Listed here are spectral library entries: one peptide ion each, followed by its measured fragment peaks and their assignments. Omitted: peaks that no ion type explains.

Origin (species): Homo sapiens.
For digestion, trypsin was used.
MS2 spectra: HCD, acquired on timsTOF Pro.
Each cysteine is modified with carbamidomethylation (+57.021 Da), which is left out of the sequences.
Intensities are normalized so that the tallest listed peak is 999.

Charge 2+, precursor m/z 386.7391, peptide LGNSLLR
{143.118, 141} [a2]
{171.113, 115} [b2]
{175.120, 262} [y1]
{288.206, 133} [y2]
{401.289, 108} [y3]
{488.319, 121} [y4]
{602.364, 253} [y5]
{642.361, 288} [y6-NH3]
{659.386, 999} [y6]
Certainty: 99%

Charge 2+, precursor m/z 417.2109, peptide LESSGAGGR
{112.087, 23} [imm. R-NH3]
{129.066, 24} [int GA]
{147.077, 44} [int SS-CO]
{158.093, 48} [y1-NH3]
{175.073, 28} [int SS]
{175.119, 88} [y1]
{215.115, 24} [y2-NH3]
{215.139, 554} [a2]
{232.094, 19} [int SSG]
{232.141, 18} [y2]
{243.135, 205} [b2]
{252.631, 16} [y6++]
{272.136, 62} [y3-NH3]
{287.140, 16} [y7-H2O++]
{289.163, 76} [y3]
{343.176, 23} [y4-NH3]
{360.201, 72} [y4]
{400.196, 31} [y5-NH3]
{504.253, 167} [y6]
{573.279, 36} [y7-H2O]
{591.286, 999} [y7]
{702.317, 111} [y8-H2O]
{720.330, 268} [y8]
Certainty: 99%

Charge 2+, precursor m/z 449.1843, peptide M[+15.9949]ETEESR
{262.152, 660} [y2]
{391.196, 489} [y3]
{520.237, 332} [y4]
{621.287, 999} [y5]
Certainty: 99%